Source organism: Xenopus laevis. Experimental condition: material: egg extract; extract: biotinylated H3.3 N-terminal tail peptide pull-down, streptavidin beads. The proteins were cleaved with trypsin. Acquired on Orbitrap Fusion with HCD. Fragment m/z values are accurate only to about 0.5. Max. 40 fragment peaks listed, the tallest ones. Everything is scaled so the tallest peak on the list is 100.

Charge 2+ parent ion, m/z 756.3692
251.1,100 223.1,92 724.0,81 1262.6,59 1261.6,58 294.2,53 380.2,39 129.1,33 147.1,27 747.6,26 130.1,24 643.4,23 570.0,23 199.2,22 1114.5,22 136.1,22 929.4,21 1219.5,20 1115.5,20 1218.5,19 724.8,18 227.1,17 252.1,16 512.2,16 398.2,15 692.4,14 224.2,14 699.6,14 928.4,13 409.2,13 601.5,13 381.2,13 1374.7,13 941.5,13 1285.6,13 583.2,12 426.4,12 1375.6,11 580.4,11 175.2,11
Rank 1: HLFGQANTAYDFK, probability 99%
Modifications: none; Monoisotopic mass: 1510.7205 Da; Intensity explained: 58%; Residues the ladder does not order: G4-Q5, A6-T8, A9-Y10
Peaks accounted for: 129.1: y1-H2O | 136.1: imm Y | 147.1: y1 | 223.1: a2 | 251.1: b2 | 294.2: y2 | 380.2: b3-H2O | 381.2: b3-H2O 13C | 398.2: b3 | 409.2: y3 | 583.2: b5 | 643.4: y5 | 747.6: precursor-H2O²⁺ | 929.4: y8 | 1114.5: y10 | 1218.5: b11 | 1261.6: y11 | 1374.7: y12 | 1375.6: y12 13C